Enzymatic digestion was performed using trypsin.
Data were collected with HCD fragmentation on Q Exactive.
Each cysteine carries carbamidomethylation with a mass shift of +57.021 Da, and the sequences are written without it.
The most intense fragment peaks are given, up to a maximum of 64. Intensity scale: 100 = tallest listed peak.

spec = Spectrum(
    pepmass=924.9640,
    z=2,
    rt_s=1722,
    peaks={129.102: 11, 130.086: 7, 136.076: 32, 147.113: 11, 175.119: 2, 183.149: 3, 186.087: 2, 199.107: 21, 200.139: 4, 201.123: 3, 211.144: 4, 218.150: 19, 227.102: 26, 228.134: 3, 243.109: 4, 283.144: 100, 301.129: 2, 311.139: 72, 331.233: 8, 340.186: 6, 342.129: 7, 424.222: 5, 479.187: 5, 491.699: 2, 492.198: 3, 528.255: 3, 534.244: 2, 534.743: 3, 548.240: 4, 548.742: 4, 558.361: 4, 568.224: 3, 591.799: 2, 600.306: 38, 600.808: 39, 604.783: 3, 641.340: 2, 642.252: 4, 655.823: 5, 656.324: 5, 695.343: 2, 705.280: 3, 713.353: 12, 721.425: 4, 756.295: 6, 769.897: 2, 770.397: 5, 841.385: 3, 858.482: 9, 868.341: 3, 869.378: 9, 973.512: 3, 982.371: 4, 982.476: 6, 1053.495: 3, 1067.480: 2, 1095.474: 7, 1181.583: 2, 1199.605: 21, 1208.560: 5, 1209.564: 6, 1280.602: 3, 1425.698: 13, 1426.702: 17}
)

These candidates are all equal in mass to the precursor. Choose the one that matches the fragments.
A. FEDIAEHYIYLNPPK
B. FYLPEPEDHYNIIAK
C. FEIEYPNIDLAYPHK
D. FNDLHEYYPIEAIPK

B. b and y ions that find a matching peak: 1 for A, 14 for B, 1 for C and 1 for D.

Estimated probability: 0.99
Ions assigned: a2 at 283.144 | b2 at 311.139 | y10 2+ iso1 at 600.808 | y10 2+ at 600.306 | Y immonium at 136.076 | internal PE at 227.102 | y10 at 1199.605 | internal PE-CO at 199.107 | y2 at 218.150 | y12 iso1 at 1426.702 | y12 at 1425.698 | y12 2+ at 713.353 | y1-H2O at 129.102 | y1 at 147.113 | y7 at 858.482 | y3 at 331.233 | y1-NH3 at 130.086 | internal PED at 342.129 | internal PEDHYN at 756.295 | internal LPE at 340.186 | b3 at 424.222 | y11-H2O 2+ iso1 at 656.324 | y11-H2O 2+ at 655.823 | internal PEDH at 479.187 | y6 at 721.425 | internal PEDHY at 642.252 | y2-H2O at 200.139 | internal LP at 211.144 | y5 at 558.361 | internal PEPEDH at 705.280 | internal HYNI at 528.255 | internal LP-CO at 183.149 | y8 at 973.512 | internal NI at 228.134 | internal PEPED at 568.224 | y2-NH3 at 201.123 | internal HY at 301.129 | y13 2+ at 769.897 | y10-H2O at 1181.583